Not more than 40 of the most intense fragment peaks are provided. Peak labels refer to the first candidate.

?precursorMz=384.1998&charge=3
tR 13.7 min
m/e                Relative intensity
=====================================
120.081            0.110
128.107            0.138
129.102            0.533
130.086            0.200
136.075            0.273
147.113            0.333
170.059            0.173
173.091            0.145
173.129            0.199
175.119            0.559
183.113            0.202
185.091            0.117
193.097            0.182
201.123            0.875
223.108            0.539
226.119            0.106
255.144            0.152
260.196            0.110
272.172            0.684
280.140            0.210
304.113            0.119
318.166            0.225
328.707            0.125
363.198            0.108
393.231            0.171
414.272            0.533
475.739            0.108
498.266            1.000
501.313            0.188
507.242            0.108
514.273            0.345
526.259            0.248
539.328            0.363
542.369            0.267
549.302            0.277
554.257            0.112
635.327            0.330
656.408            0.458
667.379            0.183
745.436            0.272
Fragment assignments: 175.119: y(1) +R, 272.172: y(2) +P, 498.266: y(4) +PE, 635.327: y(5) +H, 318.166: y(5)++, 475.739: y(8)++ +DSL, 526.259: y(9)++ +T, 201.123: b(2) +VT, 255.144: y(2)-NH3, 183.113: b(2)-H2O, 173.129: a(2), 304.113: internal TDS
Peptide: VTDSLHPEPR - 99%
Modified residues: none
Matched intensity: 41%
Cleavages seen: 6 of 9
Source protein: Dickkopf-like protein 1 (Dkkl1, Q9QZL9)
Location: 144-153
Observed mass: 1149.578 Da
Order taken from the database: D3-L5, P7-E8

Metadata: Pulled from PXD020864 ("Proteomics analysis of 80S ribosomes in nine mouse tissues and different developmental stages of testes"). The sample derives from Mus musculus. Sample details: material: testis; time: adult; extract: 80S ribosome (monosome) proteins. The peptides come from proteins digested with trypsin. Fragmentation: HCD; instrument: Orbitrap Fusion Lumos.